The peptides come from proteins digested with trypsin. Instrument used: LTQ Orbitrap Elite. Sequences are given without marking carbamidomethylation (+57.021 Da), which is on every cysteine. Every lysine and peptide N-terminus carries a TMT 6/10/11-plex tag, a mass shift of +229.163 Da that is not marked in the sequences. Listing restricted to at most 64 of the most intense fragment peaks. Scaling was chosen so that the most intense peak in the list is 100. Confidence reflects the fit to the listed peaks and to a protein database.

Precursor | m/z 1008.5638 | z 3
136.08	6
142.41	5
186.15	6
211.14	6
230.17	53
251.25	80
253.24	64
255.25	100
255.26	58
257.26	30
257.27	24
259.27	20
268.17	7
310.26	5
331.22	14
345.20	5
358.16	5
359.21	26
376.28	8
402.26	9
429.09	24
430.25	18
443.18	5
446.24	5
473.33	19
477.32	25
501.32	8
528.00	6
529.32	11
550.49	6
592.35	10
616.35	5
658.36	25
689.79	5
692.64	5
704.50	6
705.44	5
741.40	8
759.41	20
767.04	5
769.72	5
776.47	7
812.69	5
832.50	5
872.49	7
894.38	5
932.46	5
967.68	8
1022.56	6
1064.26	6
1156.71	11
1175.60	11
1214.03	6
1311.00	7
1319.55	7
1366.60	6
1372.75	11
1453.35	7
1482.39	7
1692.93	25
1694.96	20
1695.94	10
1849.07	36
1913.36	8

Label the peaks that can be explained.
  136.08 immonium Y
  230.17 intact tag
  268.17 int(PVA)
  331.22 a1
  359.21 b1
  376.28 y1
  402.26 a2
  430.25 b2
  477.32 y2
  501.32 a3
  529.32 b3
  592.35 y3
  658.36 b4
  705.44 y4
  741.40 b5-H2O
  759.41 b5
  776.47 y5
  872.49 b6
  1156.71 y9
  1175.60 b9
  1849.07 y14

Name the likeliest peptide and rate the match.
1. EAVETITSDPLYYRPVAIALDTK	firm, 99%

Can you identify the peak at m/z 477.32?
m/z 477.32 is identified as y2, representing the last 2 residues (TK), charge 1+.

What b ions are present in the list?
b1, b2, b3, b4, b5, b6 and b9.

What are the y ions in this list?
y1, y2, y3, y4, y5, y9 and y14.